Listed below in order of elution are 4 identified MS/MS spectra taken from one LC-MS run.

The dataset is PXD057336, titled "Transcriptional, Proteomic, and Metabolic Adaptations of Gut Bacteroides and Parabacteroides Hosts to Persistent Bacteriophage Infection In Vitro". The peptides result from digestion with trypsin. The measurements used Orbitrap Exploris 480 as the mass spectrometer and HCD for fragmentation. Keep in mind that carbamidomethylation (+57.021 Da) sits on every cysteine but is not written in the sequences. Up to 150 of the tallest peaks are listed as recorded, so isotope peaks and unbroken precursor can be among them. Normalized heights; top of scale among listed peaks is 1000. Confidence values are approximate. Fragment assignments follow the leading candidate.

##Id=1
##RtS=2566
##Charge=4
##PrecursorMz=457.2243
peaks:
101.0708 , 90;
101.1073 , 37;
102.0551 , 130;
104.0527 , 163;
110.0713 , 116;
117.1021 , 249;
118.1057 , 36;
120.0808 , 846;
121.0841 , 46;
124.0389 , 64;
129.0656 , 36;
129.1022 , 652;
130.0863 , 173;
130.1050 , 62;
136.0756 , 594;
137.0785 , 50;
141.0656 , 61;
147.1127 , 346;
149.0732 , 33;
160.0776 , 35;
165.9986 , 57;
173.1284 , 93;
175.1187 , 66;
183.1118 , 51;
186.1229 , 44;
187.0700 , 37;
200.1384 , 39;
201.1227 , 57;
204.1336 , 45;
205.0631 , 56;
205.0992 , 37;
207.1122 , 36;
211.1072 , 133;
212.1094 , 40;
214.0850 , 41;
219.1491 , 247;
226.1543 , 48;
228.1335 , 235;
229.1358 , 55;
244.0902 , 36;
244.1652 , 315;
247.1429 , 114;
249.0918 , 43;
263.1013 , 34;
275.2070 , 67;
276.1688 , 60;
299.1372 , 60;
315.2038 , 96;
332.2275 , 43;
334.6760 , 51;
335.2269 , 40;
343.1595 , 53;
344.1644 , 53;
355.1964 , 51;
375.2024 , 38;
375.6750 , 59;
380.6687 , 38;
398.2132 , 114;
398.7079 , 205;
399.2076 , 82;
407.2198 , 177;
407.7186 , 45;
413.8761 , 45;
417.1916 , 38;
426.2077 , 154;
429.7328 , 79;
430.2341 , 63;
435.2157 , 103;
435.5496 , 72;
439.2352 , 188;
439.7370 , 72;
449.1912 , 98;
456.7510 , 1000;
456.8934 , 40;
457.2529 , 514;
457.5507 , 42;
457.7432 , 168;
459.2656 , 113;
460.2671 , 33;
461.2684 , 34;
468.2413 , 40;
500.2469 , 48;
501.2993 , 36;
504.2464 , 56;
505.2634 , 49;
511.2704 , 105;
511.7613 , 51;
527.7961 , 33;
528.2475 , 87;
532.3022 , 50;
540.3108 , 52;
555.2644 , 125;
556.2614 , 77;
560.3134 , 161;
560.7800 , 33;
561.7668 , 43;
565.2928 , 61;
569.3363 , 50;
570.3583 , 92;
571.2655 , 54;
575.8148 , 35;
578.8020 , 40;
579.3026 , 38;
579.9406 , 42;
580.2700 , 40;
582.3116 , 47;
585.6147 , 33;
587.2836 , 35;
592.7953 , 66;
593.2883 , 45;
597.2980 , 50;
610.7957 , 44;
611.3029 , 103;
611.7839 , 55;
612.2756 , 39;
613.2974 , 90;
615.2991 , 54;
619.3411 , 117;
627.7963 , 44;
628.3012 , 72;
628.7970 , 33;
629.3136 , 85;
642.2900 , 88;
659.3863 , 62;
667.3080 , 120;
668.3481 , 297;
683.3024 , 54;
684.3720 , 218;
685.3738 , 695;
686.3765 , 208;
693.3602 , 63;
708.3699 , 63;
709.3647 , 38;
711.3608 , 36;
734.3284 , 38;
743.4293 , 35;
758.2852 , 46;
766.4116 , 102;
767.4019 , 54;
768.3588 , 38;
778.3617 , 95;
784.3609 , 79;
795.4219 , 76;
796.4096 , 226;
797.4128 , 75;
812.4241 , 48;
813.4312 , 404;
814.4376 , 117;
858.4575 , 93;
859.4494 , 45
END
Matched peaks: 147.11 [y1 +K]; 244.17 [y2 +P]; 501.30 [y4 +KE]; 743.43 [y6 +EI]; 858.46 [y7 +D]; 429.73 [y7++]; 592.80 [y9++ +YY]; 585.61 [y14+++]; 528.25 [b5]; 642.29 [b6 +N]; 129.10 [y1-H2O]; 130.09 [y1-NH3]; 226.15 [y2-H2O]; 355.20 [y3-H2O]; 734.33 [y12-NH3++]; 101.11 [immonium K]; 102.06 [immonium E]; 136.08 [immonium Y]; 130.11 [y1-H2O isotope]; 137.08 [immonium Y isotope]; 430.23 [y7++ isotope]
Candidate: ANRGENYYDEIKEPK
Confidence in the match: 90%
Elemental formula: C79H120N22O28; Monoisotopic mass: 1824.8642 Da; Explained intensity: 19%; Observed mass: 1824.868 Da

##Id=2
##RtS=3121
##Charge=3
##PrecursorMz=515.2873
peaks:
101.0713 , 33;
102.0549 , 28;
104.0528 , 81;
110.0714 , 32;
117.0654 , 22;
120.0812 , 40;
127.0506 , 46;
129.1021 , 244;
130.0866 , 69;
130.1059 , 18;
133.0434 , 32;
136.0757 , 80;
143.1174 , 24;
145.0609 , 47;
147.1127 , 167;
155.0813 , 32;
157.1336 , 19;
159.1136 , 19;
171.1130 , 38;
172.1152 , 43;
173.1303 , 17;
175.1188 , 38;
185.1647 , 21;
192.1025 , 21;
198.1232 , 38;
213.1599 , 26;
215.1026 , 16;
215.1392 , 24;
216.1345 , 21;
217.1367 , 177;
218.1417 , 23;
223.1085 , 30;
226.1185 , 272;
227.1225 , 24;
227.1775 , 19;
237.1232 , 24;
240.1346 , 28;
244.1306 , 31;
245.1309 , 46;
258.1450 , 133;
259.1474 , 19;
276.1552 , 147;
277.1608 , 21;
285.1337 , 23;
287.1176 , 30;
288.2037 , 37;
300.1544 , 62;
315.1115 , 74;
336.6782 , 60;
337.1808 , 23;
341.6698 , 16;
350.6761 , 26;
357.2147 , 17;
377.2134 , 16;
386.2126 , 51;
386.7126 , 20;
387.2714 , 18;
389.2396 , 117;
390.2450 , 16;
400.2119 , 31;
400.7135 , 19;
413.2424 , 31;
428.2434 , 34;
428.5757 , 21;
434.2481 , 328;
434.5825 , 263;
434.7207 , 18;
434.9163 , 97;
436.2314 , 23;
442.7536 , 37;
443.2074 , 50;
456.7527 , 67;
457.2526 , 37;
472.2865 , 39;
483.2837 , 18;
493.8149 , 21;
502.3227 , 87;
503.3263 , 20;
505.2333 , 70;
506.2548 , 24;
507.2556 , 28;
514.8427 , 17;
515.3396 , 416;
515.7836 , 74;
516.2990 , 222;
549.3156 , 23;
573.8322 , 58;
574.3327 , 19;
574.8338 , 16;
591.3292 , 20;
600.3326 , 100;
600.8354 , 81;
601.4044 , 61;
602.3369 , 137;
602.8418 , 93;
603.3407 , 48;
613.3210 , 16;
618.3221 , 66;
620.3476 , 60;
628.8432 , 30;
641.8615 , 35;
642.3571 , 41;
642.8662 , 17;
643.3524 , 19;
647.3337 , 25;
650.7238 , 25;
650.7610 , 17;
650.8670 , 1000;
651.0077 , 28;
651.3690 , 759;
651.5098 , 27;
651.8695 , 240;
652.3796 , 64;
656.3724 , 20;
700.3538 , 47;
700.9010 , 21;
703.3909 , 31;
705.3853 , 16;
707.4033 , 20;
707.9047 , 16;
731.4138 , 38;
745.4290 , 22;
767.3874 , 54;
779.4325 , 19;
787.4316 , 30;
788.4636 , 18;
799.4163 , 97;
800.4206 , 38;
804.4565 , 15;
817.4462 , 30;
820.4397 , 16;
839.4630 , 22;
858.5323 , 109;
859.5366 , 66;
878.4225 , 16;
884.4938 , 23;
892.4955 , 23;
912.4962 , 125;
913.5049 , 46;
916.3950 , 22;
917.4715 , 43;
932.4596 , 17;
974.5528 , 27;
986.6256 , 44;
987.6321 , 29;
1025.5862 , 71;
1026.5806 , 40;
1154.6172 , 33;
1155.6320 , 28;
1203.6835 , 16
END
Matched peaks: 147.11 [y1 +K]; 276.16 [y2 +E]; 389.24 [y3 +I]; 502.32 [y4 +I]; 858.53 [y8]; 986.63 [y9 +K]; 493.81 [y9++]; 573.83 [y10++ +C]; 1203.68 [y11 +G]; 602.34 [y11++]; 650.87 [y12++ +P]; 434.25 [y12+++]; 145.06 [b2 +GS]; 244.13 [b3 +V]; 129.10 [y1-H2O]; 130.09 [y1-NH3]; 258.15 [y2-H2O]; 641.86 [y12-H2O++]; 642.36 [y12-NH3++]; 127.05 [b2-H2O]; 226.12 [b3-H2O]; 117.07 [a2]; 216.13 [a3]; 155.08 [internal PG]; 185.16 [internal IV-CO]; 213.16 [internal IV]; 227.18 [internal II]; 315.11 [internal PGC]; 357.21 [internal GSIV]; 443.21 [internal PGCK]; 102.05 [immonium E]; 133.04 [immonium C(cam)]; 130.11 [y1-H2O isotope]; 227.12 [b3-H2O isotope]; 259.15 [y2-H2O isotope]; 277.16 [y2 isotope]; 390.25 [y3 isotope]; 434.58 [y12+++ isotope]; 434.92 [y12+++ 2nd isotope]; 503.33 [y4 isotope]; 574.33 [y10++ isotope]; 574.83 [y10++ 2nd isotope]; 602.84 [y11++ isotope]; 603.34 [y11++ 2nd isotope]; 651.37 [y12++ isotope]; 651.87 [y12++ 2nd isotope]; 859.54 [y8 isotope]; 987.63 [y9 isotope]
Candidate: GSVPGCKGSIVIIEK
Confidence in the match: 99%
Elemental formula: C67H118N18O21S; Monoisotopic mass: 1542.8440 Da; Explained intensity: 55%; Observed mass: 1542.840 Da
Probable second peptide in the scan: YTM(+15.99)ALFNR (2+), giving 175.12 [y1]; 436.23 [y3]; 549.32 [y4]; 620.35 [y5]; 767.39 [y6]

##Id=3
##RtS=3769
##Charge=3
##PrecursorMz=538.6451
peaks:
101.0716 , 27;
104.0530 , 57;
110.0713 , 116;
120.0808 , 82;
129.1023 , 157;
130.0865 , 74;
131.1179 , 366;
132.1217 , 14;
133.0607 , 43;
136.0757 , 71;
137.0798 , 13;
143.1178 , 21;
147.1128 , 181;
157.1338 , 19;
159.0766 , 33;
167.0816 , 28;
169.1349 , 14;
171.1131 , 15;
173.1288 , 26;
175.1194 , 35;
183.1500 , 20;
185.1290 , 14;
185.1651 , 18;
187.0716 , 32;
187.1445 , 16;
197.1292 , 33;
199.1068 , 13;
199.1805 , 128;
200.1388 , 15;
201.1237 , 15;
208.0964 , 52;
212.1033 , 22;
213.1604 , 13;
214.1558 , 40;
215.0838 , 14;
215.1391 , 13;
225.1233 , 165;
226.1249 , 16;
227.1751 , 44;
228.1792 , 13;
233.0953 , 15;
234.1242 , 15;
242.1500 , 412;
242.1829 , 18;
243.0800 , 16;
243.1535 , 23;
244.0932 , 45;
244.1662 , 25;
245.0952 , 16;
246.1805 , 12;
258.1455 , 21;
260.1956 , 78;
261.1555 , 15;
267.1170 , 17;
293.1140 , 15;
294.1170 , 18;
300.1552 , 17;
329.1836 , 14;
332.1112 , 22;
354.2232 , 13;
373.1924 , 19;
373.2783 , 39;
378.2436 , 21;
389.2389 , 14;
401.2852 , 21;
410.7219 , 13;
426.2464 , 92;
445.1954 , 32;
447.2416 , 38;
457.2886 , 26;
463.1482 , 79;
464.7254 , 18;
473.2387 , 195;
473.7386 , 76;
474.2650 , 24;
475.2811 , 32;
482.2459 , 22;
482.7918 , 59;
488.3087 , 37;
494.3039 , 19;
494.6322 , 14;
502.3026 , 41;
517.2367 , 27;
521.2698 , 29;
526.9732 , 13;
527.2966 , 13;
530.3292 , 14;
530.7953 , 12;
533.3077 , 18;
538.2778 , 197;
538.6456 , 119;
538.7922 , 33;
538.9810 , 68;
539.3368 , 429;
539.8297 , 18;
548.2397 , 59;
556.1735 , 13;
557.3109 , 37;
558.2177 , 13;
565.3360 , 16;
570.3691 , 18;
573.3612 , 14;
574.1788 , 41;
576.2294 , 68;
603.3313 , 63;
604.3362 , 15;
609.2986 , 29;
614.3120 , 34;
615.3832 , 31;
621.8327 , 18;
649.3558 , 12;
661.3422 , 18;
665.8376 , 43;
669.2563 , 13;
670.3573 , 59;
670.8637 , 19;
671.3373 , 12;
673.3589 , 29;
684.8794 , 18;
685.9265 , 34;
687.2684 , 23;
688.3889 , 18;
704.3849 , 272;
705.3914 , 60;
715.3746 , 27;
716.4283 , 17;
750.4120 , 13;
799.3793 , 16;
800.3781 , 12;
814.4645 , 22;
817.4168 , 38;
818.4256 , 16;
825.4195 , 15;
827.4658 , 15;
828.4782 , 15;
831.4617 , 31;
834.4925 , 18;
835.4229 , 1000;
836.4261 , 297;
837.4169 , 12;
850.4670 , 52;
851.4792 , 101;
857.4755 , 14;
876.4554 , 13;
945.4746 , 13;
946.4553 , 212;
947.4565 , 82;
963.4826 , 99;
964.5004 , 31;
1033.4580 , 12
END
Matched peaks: 147.11 [y1 +K]; 246.18 [y2 +V]; 502.30 [y5 +ANA]; 615.38 [y6 +L]; 716.43 [y7 +T]; 831.46 [y8 +D]; 565.34 [y11++ +KGI]; 685.93 [y13++ +LK]; 244.09 [b2 +DQ]; 649.36 [b12++]; 684.88 [b13++ +A]; 129.10 [y1-H2O]; 130.09 [y1-NH3]; 329.18 [a3]; 538.65 [precursor+++]; 101.07 [immonium Q]; 245.10 [b2 isotope]; 538.98 [precursor+++ isotope]
Candidate: DQLKKGIDTLANAVK
Confidence in the match: 90%
Elemental formula: C70H124N20O23; Monoisotopic mass: 1612.9148 Da; Explained intensity: 11%; Observed mass: 1612.913 Da
Probable second peptide in the scan: LQMTDDIIK (2+), giving 242.15 [b2]; 260.20 [y2]; 373.19 [b3]; 488.31 [y4]; 704.38 [y6]; 835.42 [y7]; 963.48 [y8]

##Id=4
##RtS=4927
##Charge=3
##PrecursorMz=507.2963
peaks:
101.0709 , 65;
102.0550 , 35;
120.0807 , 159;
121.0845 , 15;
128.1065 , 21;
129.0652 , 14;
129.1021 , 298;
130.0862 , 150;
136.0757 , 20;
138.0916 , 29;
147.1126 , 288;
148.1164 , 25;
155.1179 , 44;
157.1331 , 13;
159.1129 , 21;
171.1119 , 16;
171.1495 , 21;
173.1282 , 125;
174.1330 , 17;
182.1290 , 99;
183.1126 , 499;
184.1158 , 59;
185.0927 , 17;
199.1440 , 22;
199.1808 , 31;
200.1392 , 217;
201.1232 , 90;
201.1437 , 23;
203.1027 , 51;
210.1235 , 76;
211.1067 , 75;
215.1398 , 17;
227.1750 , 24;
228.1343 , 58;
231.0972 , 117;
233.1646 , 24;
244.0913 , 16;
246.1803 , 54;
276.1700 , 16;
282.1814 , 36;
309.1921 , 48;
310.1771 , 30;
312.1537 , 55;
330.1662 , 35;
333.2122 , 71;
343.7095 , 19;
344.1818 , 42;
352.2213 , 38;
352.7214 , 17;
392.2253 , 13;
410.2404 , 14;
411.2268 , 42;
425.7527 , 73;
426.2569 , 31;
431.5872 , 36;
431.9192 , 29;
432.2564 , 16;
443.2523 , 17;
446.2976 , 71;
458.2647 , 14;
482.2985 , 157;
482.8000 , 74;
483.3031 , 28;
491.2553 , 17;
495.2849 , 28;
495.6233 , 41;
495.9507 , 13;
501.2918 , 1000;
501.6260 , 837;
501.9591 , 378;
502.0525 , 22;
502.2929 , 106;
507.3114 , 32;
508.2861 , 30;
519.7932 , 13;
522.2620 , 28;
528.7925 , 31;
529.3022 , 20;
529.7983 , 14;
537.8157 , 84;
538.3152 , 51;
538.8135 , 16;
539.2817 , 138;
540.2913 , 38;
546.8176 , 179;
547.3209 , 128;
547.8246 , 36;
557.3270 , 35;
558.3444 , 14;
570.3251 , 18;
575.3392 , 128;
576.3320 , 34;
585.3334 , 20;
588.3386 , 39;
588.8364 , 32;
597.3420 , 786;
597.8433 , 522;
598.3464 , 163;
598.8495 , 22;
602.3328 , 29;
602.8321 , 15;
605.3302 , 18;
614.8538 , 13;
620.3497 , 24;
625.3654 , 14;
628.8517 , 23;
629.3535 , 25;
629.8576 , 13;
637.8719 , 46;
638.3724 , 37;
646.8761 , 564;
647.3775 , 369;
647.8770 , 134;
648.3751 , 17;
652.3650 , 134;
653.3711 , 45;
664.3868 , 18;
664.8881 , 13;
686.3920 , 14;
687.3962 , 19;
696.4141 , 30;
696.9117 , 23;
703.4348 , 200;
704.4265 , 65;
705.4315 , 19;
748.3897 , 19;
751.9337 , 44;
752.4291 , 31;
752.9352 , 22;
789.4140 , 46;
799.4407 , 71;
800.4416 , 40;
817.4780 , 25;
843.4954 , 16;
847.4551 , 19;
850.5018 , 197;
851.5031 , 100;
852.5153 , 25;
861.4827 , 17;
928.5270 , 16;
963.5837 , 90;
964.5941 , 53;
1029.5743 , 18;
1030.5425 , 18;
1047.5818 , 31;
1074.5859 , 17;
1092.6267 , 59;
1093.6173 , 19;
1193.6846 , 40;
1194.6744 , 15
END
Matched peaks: 147.11 [y1 +K]; 246.18 [y2 +V]; 333.21 [y3 +S]; 446.30 [y4 +I]; 575.34 [y5 +E]; 703.43 [y6 +K]; 352.22 [y6++]; 850.50 [y7 +F]; 425.75 [y7++]; 963.58 [y8 +L]; 482.30 [y8++]; 1092.63 [y9 +E]; 546.82 [y9++]; 1193.68 [y10 +T]; 597.34 [y10++]; 646.88 [y11++ +V]; 431.59 [y11+++]; 696.41 [y12++ +V]; 228.13 [b2 +QV]; 1074.59 [b9]; 129.10 [y1-H2O]; 130.09 [y1-NH3]; 215.14 [y4-NH3++]; 557.33 [y5-H2O]; 343.71 [y6-NH3++]; 537.82 [y9-H2O++]; 588.34 [y10-H2O++]; 637.87 [y11-H2O++]; 210.12 [b2-H2O]; 211.11 [b2-NH3]; 309.19 [b3-H2O]; 310.18 [b3-NH3]; 410.24 [b4-H2O]; 411.23 [b4-NH3]; 539.28 [b5-H2O]; 652.37 [b6-H2O]; 799.44 [b7-H2O]; 528.79 [b9-H2O++]; 585.33 [b10-H2O++]; 628.85 [b11-H2O++]; 101.07 [a1]; 200.14 [a2]; 501.29 [precursor-H2O+++]; 171.15 [internal VV-CO]; 173.13 [internal VT-CO]; 183.11 [internal VT-H2O]; 199.14 [internal VV]; 201.12 [internal VT]; 203.10 [internal TE-CO]; 231.10 [internal TE]; 276.17 [internal FK]; 312.15 [internal VTE-H2O]; 330.17 [internal VTE]; 344.18 [internal TEL]; 443.25 [internal VTEL]; 102.06 [immonium E]; 120.08 [immonium F]; 121.08 [immonium F isotope]; 148.12 [y1 isotope]; 174.13 [internal VT-CO isotope]; 184.12 [internal VT-H2O isotope]; 201.14 [a2 isotope]; 352.72 [y6++ isotope]; 426.26 [y7++ isotope]; 431.92 [y11+++ isotope]; 432.26 [y11+++ 2nd isotope]; 482.80 [y8++ isotope]; 483.30 [y8++ 2nd isotope]; 501.63 [precursor-H2O+++ isotope]; 501.96 [precursor-H2O+++ 2nd isotope]; 502.29 [precursor-H2O+++ 3rd isotope]; 538.32 [y9-H2O++ isotope]; 538.81 [y9-H2O++ 2nd isotope]; 547.32 [y9++ isotope]; 547.82 [y9++ 2nd isotope]; 588.84 [y10-H2O++ isotope]; 597.84 [y10++ isotope]; 598.35 [y10++ 2nd isotope]; 598.85 [y10++ 3rd isotope]; 629.35 [b11-H2O++ isotope]; 629.86 [b11-H2O++ 2nd isotope]; 638.37 [y11-H2O++ isotope]; 647.38 [y11++ isotope]; 647.88 [y11++ 2nd isotope]; 648.38 [y11++ 3rd isotope]; 653.37 [b6-H2O isotope]; 696.91 [y12++ isotope]; 800.44 [b7-H2O isotope]; 851.50 [y7 isotope]; 964.59 [y8 isotope]
Candidate: QVVTELFKEISVK
Confidence in the match: 99%
Elemental formula: C70H118N16O21; Monoisotopic mass: 1518.8657 Da; Explained intensity: 88%; Observed mass: 1518.867 Da